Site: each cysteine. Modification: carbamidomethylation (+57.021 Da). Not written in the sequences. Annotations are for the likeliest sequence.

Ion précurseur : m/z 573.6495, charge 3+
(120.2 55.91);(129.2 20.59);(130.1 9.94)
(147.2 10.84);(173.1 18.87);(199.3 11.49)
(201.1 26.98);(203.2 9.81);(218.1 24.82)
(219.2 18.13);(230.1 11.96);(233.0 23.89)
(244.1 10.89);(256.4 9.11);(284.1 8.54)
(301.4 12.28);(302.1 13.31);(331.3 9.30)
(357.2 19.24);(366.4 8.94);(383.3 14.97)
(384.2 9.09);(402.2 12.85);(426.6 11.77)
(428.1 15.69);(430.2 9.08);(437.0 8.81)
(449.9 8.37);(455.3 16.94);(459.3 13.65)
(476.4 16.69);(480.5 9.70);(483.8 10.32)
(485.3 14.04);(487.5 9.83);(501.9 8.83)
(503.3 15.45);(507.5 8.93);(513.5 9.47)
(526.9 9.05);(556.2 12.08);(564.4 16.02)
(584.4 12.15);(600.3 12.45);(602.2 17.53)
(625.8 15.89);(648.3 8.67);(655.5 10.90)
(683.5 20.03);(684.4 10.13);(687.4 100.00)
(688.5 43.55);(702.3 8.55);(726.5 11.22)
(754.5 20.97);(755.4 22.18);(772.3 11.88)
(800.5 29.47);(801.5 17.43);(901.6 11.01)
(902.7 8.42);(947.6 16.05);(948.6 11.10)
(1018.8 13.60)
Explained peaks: {"120.2": "Imm-F", "147.2": "y1", "173.1": "a2", "201.1": "b2", "218.1": "y2", "302.1": "b3", "331.3": "y3", "402.2": "a4", "430.2": "b4", "459.3": "y4", "564.4": "b11-H2O^2", "602.2": "b6", "687.4": "y6", "688.5": "y6 isotope", "772.3": "b8", "800.5": "y7", "801.5": "y7 isotope", "947.6": "y8", "948.6": "y8 isotope"}
Call: AETQATVAFLIDQIAK
Confidence: 99%
Mods: none | Error: +0.9 ppm | Backbone bonds with an ion: 11 of 15 | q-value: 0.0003 | Protein match: Valine--tRNA ligase (valS, A0AAX3WGP4) | Residues: 691-706 | Species: Methylorubrum extorquens | Observed mass: 1717.927 Da

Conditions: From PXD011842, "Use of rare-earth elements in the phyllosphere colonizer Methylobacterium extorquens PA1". Sampled organism(s): Methylorubrum extorquens PA1. The sample: strain: PA1; material: bacterial cells. Protease for the digest: trypsin. Instrument = Orbitrap Fusion; fragmentation = HCD. Expect fragment mass errors of up to 0.5 m/z.